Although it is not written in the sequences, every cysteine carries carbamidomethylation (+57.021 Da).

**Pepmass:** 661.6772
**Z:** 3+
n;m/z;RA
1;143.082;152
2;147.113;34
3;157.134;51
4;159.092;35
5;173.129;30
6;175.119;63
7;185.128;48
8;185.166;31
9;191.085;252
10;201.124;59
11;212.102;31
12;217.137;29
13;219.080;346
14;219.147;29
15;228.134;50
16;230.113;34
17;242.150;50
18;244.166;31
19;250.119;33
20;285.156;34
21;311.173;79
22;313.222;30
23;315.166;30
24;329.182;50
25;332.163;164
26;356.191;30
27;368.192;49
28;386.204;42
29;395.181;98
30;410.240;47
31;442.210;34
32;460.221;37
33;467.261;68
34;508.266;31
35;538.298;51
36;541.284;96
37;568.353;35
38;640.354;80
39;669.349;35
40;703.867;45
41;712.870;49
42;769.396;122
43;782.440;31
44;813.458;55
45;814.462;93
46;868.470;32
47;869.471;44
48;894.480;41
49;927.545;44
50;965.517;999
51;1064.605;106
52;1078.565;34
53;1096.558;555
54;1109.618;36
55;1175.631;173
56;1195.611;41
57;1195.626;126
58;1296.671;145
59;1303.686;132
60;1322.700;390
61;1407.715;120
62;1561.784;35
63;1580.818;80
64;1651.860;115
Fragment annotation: y1+ at 175.119, y4+ at 541.284, y5+ at 640.354, y6+ at 769.396, y7+ at 868.470, y8+ at 965.517, y9+ at 1096.558, y10+ at 1195.626, y11+ at 1296.671, y12++ at 712.870, y14+ at 1580.818, y15+ at 1651.860, b2+ at 219.080, b3+ at 332.163, b5+ at 460.221, y12-NH3+ at 1407.715, y12-H2O++ at 703.867, b5-H2O+ at 442.210, a2+ at 191.085, internal IA-CO at 157.134, internal TV-CO at 173.129, internal IA at 185.128, internal TV at 201.124, internal QT-H2O at 212.102, internal VQ at 228.134, internal QT at 230.113, internal IAG at 242.150, internal GVQ at 285.156, internal VQT-H2O at 311.173, internal VQT at 329.182, internal AGVQ at 356.191, internal GVQT at 386.204
Best candidate: SMIAGVQTVMPVEVTQHR
Estimated confidence: 99%
Modified residues: none; Calculated monoisotopic mass: 1982.0078 Da; Precursor error: +1.0 ppm; Matched intensity: 66%; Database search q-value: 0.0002; Measured neutral mass: 1982.010 Da; Residues the ladder does not order: S1-M2, T15-H17

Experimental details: Sample: Arabidopsis thaliana. Sample conditions: strain: Col-0; material: root; treatment: biotin 150 µM, 1 h; extract: streptavidin pull-down of biotinylated proteins. Digestion of the proteins employed trypsin. Note that the instrument was Q Exactive HF. Where isotope peaks gave a fragment's charge, it was converted to its singly charged m/z.